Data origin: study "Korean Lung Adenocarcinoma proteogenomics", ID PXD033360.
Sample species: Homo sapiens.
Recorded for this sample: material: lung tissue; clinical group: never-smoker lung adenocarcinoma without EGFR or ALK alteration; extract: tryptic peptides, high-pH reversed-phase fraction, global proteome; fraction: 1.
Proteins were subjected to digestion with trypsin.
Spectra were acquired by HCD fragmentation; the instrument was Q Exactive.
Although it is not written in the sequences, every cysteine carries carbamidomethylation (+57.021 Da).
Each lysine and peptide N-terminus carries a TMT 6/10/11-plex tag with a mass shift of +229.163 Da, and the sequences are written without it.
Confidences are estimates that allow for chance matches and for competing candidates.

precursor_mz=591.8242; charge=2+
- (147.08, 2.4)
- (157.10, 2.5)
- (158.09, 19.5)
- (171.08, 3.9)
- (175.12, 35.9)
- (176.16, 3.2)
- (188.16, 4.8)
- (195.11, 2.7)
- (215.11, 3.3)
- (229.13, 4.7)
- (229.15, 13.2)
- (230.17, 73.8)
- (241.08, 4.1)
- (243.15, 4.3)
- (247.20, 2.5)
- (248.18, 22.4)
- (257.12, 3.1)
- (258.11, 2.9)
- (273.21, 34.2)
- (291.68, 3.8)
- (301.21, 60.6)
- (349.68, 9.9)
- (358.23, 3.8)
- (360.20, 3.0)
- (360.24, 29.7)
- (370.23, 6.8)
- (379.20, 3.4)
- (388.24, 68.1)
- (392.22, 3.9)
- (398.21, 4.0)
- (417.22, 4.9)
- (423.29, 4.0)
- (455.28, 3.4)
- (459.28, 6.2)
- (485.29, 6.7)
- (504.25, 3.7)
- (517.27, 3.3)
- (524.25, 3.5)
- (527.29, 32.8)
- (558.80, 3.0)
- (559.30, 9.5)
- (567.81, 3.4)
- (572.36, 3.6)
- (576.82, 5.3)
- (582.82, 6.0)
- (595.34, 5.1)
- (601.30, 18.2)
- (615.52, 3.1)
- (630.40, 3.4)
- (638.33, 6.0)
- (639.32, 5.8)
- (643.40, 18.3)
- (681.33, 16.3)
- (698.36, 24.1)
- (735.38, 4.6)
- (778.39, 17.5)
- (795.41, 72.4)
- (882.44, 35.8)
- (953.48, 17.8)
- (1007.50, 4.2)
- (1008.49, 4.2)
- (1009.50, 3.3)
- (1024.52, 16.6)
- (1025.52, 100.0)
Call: ASPPPSGGGAR 0.99
Calculated monoisotopic mass: 1181.6356 Da; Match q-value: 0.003; Taxon: Homo sapiens; Termini: one end was not made by the enzyme; Order not fixed by the main ion series: G8-A10
Peak labels:
- (147.08, 2.4) "unknown"
- (157.10, 2.5) "unknown"
- (158.09, 19.5) "y1-NH3"
- (171.08, 3.9) "unknown"
- (175.12, 35.9) "y1"
- (176.16, 3.2) "unknown"
- (188.16, 4.8) "unknown"
- (195.11, 2.7) "int. PP"
- (215.11, 3.3) "unknown"
- (229.13, 4.7) "y2-NH3"
- (229.15, 13.2) "unknown"
- (230.17, 73.8) "whole tag"
- (241.08, 4.1) "unknown"
- (243.15, 4.3) "unknown"
- (247.20, 2.5) "unknown"
- (248.18, 22.4) "unknown"
- (257.12, 3.1) "unknown"
- (258.11, 2.9) "unknown"
- (273.21, 34.2) "a1"
- (291.68, 3.8) "unknown"
- (301.21, 60.6) "b1"
- (349.68, 9.9) "y8++"
- (358.23, 3.8) "unknown"
- (360.20, 3.0) "y4"
- (360.24, 29.7) "a2"
- (370.23, 6.8) "b2-H2O"
- (379.20, 3.4) "int. SPPP"
- (388.24, 68.1) "b2"
- (392.22, 3.9) "unknown"
- (398.21, 4.0) "y9++"
- (417.22, 4.9) "y5"
- (423.29, 4.0) "unknown"
- (455.28, 3.4) "unknown"
- (459.28, 6.2) "unknown"
- (485.29, 6.7) "b3"
- (504.25, 3.7) "y6"
- (517.27, 3.3) "unknown"
- (524.25, 3.5) "unknown"
- (527.29, 32.8) "unknown"
- (558.80, 3.0) "unknown"
- (559.30, 9.5) "unknown"
- (567.81, 3.4) "unknown"
- (572.36, 3.6) "unknown"
- (576.82, 5.3) "unknown"
- (582.82, 6.0) "precursor-H2O++"
- (595.34, 5.1) "unknown"
- (601.30, 18.2) "y7"
- (615.52, 3.1) "unknown"
- (630.40, 3.4) "unknown"
- (638.33, 6.0) "unknown"
- (639.32, 5.8) "unknown"
- (643.40, 18.3) "unknown"
- (681.33, 16.3) "y8-NH3"
- (698.36, 24.1) "y8"
- (735.38, 4.6) "unknown"
- (778.39, 17.5) "y9-NH3"
- (795.41, 72.4) "y9"
- (882.44, 35.8) "y10"
- (953.48, 17.8) "unknown"
- (1007.50, 4.2) "unknown"
- (1008.49, 4.2) "unknown"
- (1009.50, 3.3) "unknown"
- (1024.52, 16.6) "unknown"
- (1025.52, 100.0) "unknown"